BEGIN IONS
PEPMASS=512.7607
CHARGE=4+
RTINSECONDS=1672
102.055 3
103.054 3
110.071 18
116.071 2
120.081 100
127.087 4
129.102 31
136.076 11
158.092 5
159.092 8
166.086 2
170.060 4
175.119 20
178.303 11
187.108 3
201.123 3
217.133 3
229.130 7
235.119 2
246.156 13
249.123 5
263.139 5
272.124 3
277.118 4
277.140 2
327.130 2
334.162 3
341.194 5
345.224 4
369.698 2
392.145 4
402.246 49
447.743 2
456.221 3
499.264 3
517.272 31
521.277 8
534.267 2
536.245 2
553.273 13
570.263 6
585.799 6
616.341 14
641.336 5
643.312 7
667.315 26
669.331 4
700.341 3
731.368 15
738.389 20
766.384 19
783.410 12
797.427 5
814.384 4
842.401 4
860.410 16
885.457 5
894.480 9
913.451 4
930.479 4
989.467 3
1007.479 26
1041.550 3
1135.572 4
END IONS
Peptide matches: {"FPSRPDNVKFEDVDGVAR": "99%"}
Molecular formula: C90H138N26O29; Monoisotopic mass: 2047.0123 Da; Matched intensity: 69%; Bond coverage: 12 of 17; From protein: Tyrosinase copper-binding domain-containing protein (O3P69_015363, A0AAW0T582); Organism: Scylla paramamosain; Measured neutral mass: 2047.014 Da; Peptide ends: one end was not made by the enzyme
Explained peaks: y1+ +R 175.119, y2+ +A 246.156, y3+ +V 345.224, y4+ +G 402.246, y5+ +D 517.272, y6+ +V 616.341, y7+ +D 731.368, y8+ +E 860.410, y9+ +F 1007.479, y10+ +K 1135.572, b6+ 700.341, b7+ +N 814.384, b8+ +V 913.451, b9+ +K 1041.550, b9++ 521.277, b13++ 766.384, y1-NH3+ 158.092, y2-NH3+ 229.130, y5-H2O+ 499.264, y8-H2O+ 842.401, y9-H2O+ 989.467, a2+ 217.133, a8+ 885.457, internal FE-CO 249.123, internal VDG 272.124, internal FE 277.118, internal PDN 327.130, internal PSR 341.194, internal FED 392.145, internal SRPD 456.221, internal PSRPD 553.273, internal PSRPDN 667.315, imm. E 102.055, imm. F 120.081

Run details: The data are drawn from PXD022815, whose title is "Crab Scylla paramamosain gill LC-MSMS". The sample was sourced from Scylla paramamosain. Protease used: trypsin. Acquisition: HCD on Orbitrap Fusion Lumos.